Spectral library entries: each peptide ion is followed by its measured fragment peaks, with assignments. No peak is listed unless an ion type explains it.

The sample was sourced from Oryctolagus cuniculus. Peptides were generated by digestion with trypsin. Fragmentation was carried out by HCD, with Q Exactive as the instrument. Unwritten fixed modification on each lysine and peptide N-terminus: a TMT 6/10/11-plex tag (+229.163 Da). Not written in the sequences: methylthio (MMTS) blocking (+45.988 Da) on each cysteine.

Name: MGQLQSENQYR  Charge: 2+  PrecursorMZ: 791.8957
101.071 <16%> "Q immonium", 102.055 <6%> "E immonium", 112.087 <11%> "R-NH3 immonium", 136.076 <27%> "Y immonium", 158.092 <19%> "y1-NH3", 175.119 <53%> "y1", 217.082 <6%> "internal SE", 230.170 <100%> "cleaved tag",
242.149 <7%> "internal QL", 243.108 <6%> "internal NQ", 321.155 <11%> "y2-NH3", 331.124 <9%> "internal SEN", 333.216 <26%> "a1", 338.182 <11%> "y2", 361.210 <35%> "b1", 418.230 <14%> "b2",
466.241 <6%> "y3", 518.296 <17%> "a3", 546.290 <45%> "b3", 580.282 <19%> "y4", 631.380 <12%> "a4", 659.373 <18%> "b4", 783.382 <8%> "parent-NH3++", 787.432 <19%> "b5",
796.359 <14%> "y6", 874.465 <8%> "b6", 924.413 <13%> "y7", 975.508 <7%> "a7", 1003.508 <8%> "b7", 1037.502 <10%> "y8", 1165.560 <6%> "y9", 1222.583 <28%> "y10"
Estimated confidence: 99%

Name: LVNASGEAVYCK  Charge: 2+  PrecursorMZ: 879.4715
136.076 <4%> "Y immonium", 187.071 <2%> "internal GE", 214.118 <2%> "internal VN", 230.170 <100%> "cleaved tag", 258.108 <2%> "internal GEA", 274.103 <1%> "internal SGE", 285.156 <2%> "internal VNA", 315.259 <30%> "a1",
343.254 <46%> "b1", 345.140 <2%> "internal ASGE", 376.275 <14%> "y1", 414.326 <7%> "a2", 442.322 <23%> "b2", 525.272 <16%> "y2", 528.371 <3%> "a3", 556.365 <20%> "b3",
599.408 <6%> "a4", 627.402 <8%> "b4", 686.441 <3%> "a5", 688.335 <22%> "y3", 714.434 <5%> "b5", 771.454 <4%> "b6", 787.405 <9%> "y4", 858.442 <9%> "y5",
870.464 <3%> "parent-H2O++", 870.958 <4%> "parent-NH3++", 872.505 <4%> "a7", 900.498 <14%> "b7", 943.541 <1%> "a8", 971.536 <18%> "b8", 987.483 <2%> "y6", 1042.606 <2%> "a9",
1044.507 <7%> "y7", 1070.604 <12%> "b9", 1131.535 <6%> "y8", 1202.576 <6%> "y9", 1233.668 <5%> "b10", 1316.620 <8%> "y10", 1382.659 <2%> "b11", 1415.690 <4%> "y11"
Estimated confidence: 99%